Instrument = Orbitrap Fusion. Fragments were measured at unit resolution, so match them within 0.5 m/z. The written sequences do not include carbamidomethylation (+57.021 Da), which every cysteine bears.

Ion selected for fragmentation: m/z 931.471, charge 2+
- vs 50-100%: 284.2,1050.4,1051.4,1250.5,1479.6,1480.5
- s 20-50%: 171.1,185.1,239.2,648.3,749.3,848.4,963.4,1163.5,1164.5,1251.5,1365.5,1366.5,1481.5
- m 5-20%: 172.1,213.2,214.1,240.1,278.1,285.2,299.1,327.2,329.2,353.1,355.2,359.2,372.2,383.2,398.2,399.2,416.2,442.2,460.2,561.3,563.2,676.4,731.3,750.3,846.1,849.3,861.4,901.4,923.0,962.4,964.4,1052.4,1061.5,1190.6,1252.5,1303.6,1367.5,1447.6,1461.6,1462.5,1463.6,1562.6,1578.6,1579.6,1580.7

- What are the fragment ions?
  185.1 [y(1) +R(+10.01)], 359.2 [y(3) +SS], 460.2 [y(4) +T], 561.3 [y(5) +T], 648.3 [y(6) +S], 749.3 [y(7) +T], 848.4 [y(8) +V], 963.4 [y(9) +D], 1050.4 [y(10) +S], 1163.5 [y(11) +L], 1250.5 [y(12) +S], 1365.5 [y(13) +D], 1479.6 [y(14) +N], 1578.6 [y(15) +V], 171.1 [b(2) +VA], 284.2 [b(3) +L], 383.2 [b(4) +V], 442.2 [y(4)-H2O], 1461.6 [y(14)-H2O], 1462.5 [y(14)-NH3], 355.2 [a(4)], 1562.6 [a(16)], 750.3 [y(7) 13C], 849.3 [y(8) 13C], 964.4 [y(9) 13C], 1051.4 [y(10) 13C], 1164.5 [y(11) 13C], 1251.5 [y(12) 13C], 1366.5 [y(13) 13C], 1463.6 [y(14)-NH3 13C], 1480.5 [y(14) 13C], 1579.6 [y(15) 13C]

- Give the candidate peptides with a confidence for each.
  VALVNDSLSDVTSTTSSR(+10.01)
Estimated confidence: confident, 99%

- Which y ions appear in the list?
  y1, y3, y4, y5, y6, y7, y8, y9, y10, y11, y12, y13, y14 and y15.

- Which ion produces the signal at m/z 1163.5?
  The ion y(11) accounts for m/z 1163.5: the last 11 residues (LSDVTSTTSSR), charge 1+.